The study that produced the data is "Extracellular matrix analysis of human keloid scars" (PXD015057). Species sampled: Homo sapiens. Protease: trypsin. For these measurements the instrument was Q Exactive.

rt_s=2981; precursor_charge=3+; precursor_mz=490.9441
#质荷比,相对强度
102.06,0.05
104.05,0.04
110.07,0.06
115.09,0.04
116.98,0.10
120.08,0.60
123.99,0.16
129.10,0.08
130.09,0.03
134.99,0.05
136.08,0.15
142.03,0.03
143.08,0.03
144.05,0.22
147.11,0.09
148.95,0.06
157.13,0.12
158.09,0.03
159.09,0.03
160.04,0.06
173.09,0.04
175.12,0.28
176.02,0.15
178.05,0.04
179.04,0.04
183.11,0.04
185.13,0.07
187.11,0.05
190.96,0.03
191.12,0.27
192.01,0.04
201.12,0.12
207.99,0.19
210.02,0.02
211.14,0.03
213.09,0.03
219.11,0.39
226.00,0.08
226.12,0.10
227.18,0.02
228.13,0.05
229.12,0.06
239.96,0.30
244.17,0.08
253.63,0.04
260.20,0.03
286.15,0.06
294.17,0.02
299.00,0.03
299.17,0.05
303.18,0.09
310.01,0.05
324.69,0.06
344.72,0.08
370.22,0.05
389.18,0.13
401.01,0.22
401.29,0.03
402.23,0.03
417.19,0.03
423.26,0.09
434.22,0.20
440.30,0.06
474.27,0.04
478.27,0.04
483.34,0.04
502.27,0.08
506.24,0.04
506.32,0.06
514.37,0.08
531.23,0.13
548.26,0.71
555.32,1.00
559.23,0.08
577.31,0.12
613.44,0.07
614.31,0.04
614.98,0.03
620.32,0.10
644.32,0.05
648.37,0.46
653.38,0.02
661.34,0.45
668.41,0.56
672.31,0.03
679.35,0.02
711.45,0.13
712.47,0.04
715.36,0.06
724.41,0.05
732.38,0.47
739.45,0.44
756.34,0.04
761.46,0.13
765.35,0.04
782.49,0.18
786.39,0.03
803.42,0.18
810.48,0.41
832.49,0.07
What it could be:
  RIGLDLAALNMQR, probability 0.99
Modified residues: none; Molecular formula: C62H111N21O18S; Precursor mass error: -2.2 ppm; Bond coverage: 9 of 12; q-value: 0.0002; Source protein: Eosinophil peroxidase (EPX, P11678); Taxon: Homo sapiens; Precursor neutral mass: 1469.810 Da
Annotation:
b5: 555.32
y4: 548.26
b6: 668.41
y6: 732.38
y5: 661.34
b7: 739.45
b8: 810.48
y1: 175.12
y3: 434.22
a8: 782.49
y7: 803.42
a7: 711.45
y4-NH3: 531.23
internal LA-CO: 157.13
internal LD-CO: 201.12
y2: 303.18
internal LA: 185.13
y6-NH3: 715.36
y2-NH3: 286.15
b4: 440.30
internal LD: 229.12
b7++: 370.22
y5-NH3: 644.32
internal LN: 228.13
internal ALN: 299.17
internal AA-CO: 115.09
Imm-M: 104.05
y7-NH3: 786.39
y3-NH3: 417.19
y1-NH3: 158.09
internal AA: 143.08